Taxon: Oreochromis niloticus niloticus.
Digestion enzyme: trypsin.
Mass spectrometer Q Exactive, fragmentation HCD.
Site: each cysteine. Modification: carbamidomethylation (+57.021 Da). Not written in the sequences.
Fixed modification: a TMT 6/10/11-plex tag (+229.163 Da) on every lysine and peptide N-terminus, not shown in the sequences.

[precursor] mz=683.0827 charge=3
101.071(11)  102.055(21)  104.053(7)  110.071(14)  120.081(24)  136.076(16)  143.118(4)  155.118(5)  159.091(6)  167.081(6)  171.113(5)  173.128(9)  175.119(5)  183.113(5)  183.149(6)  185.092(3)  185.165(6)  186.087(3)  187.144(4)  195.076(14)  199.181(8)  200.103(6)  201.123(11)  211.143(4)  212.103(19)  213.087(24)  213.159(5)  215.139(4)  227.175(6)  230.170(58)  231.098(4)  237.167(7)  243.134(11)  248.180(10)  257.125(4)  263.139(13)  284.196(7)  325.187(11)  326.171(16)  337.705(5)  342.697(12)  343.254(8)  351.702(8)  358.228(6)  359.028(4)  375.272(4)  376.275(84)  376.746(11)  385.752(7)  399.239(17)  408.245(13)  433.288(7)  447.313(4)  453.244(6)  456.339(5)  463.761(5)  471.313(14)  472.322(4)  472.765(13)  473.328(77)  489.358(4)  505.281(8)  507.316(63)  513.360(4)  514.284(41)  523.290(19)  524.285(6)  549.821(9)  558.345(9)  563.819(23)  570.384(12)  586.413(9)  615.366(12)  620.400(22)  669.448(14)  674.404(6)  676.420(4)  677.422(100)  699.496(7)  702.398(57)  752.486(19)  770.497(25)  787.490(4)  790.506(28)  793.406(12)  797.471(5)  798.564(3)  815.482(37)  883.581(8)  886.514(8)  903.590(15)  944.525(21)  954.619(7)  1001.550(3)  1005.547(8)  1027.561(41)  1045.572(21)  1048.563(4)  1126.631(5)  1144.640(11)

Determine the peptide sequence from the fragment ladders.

The precursor's neutral mass is 2046.226 Da, given m/z 683.0827 and charge 3+.

Take water plus a proton (19.018) as the start and read the y series from the C-terminus:
y1 376.275: +357.257 = K(+229.16)
y2 507.316: +131.041 = M
y3 620.400: +113.084 = L/I
y4 677.422: +57.022 = G
y5 790.506: +113.084 = L/I
y6 903.590: +113.084 = L/I
Step from the last y ion to MH+: 1143.64 = a gap, not read here

The b ions, taken from the N-terminus, build up from a proton (1.007):
b? 358.228: +357.221 = perhaps Q, or A + G, after taking off the terminal +229.16 (order unknown)
b? 471.313: +113.085 = L/I
b? 558.345: +87.032 = S
b? 615.366: +57.021 = G
b? 702.398: +87.032 = S
b? 815.482: +113.084 = L/I
b? 944.525: +129.043 = E
b? 1045.572: +101.047 = T
b? 1144.640: +99.068 = V

That gives {357.221}LSGSLETVLLGLMK; these steps do not settle the rest. Mass does not tell L from I, so L stands for either.

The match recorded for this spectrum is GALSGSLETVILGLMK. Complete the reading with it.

Gap 357.221 -> (tmt)-GA (357.222)
Peptide mass: 2046.216 Da (calculated).

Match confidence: very high
Ions assigned:
376.275: y1
507.316: y2
620.400: y3
677.422: y4
790.506: y5
903.590: y6
358.228: b2
471.313: b3
558.345: b4
615.366: b5
702.398: b6
815.482: b7
944.525: b8
1045.572: b9
1144.640: b10
797.471: b7-18
1027.561: b9-18
1126.631: b10-18
674.404: a6
787.490: a7
284.196: int ILG
102.055: imm. E
104.053: imm. M
230.170: intact tag
Further peaks fit a co-eluting peptide: LLGGVTIAQGGVLPNIQAVLLPK (4+), giving b2 456.339, y2 473.328, b3 513.360, b4 570.384, y3 586.413, b5 669.448, y4 699.496, b6 770.497, y5 798.564, b7 883.581, b8 954.619